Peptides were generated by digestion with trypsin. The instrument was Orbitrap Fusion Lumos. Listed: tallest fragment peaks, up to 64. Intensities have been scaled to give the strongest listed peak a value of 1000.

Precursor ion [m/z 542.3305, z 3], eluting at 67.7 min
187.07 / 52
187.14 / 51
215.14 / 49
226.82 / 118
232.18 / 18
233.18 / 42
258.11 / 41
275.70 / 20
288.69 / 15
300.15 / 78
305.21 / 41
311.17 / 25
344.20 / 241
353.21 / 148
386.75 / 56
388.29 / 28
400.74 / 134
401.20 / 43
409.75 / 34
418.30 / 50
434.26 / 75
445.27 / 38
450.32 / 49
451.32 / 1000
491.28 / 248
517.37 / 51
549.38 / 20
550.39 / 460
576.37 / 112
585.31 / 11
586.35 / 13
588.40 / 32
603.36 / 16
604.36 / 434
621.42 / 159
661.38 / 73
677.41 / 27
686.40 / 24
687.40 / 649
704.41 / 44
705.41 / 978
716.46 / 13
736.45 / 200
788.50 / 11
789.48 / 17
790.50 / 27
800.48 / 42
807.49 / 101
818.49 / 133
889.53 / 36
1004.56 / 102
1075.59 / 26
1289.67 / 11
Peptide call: [+304.2071]-EGITIADAVK[+304.2071] (confident, 98%)
Calculated mass: 1623.9693 Da | Explained intensity: 80% | Backbone bonds with an ion: 9 of 9 | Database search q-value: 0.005
Annotated peaks:
mz,ion
187.07,internal AD
187.14,internal IT-CO
215.14,internal IT
258.11,internal ADA
275.70,y2++
300.15,internal IAD
305.21,tag ion
401.20,internal TIAD
434.26,b1
451.32,y1
491.28,b2
550.39,y2
576.37,a3
586.35,b3-H2O
604.36,b3
621.42,y3
677.41,a4
687.40,b4-H2O
705.41,b4
736.45,y4
789.48,y5-H2O
790.50,a5
800.48,b5-H2O
807.49,y5
818.49,b5
889.53,b6
1004.56,b7
1075.59,b8